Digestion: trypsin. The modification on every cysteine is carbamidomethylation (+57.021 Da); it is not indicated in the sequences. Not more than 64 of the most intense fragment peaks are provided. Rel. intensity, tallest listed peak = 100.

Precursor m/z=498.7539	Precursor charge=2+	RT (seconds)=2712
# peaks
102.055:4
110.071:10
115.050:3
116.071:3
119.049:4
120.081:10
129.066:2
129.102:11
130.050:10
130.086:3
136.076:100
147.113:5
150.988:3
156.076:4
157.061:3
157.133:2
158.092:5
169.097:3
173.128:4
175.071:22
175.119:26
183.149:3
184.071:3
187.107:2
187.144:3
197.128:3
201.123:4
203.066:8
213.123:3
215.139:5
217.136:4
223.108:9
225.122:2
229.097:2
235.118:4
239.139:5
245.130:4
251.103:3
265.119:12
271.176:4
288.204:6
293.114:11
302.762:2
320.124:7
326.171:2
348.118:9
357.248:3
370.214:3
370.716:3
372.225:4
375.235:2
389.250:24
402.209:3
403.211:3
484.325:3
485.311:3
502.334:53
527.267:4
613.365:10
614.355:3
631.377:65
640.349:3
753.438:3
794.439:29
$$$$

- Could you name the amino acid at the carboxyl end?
  It is arginine (R).

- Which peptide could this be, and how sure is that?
  DSYELTLR
Certainty: almost certain, 99%

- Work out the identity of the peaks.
  Imm-E at 102.055 | Imm-Y at 136.076 | y1-NH3 at 158.092 | a2 at 175.071 | y1 at 175.119 | internal LT-CO at 187.144 | internal LT-H2O at 197.128 | b2 at 203.066 | internal LT at 215.139 | internal SY-CO at 223.108 | internal SY at 251.103 | internal YE-CO at 265.119 | y2-NH3 at 271.176 | y2 at 288.204 | internal YE at 293.114 | b3-H2O at 348.118 | y3-NH3 at 372.225 | y3 at 389.250 | y4-H2O at 484.325 | y4-NH3 at 485.311 | y4 at 502.334 | y5-H2O at 613.365 | y5-NH3 at 614.355 | y5 at 631.377 | y6 at 794.439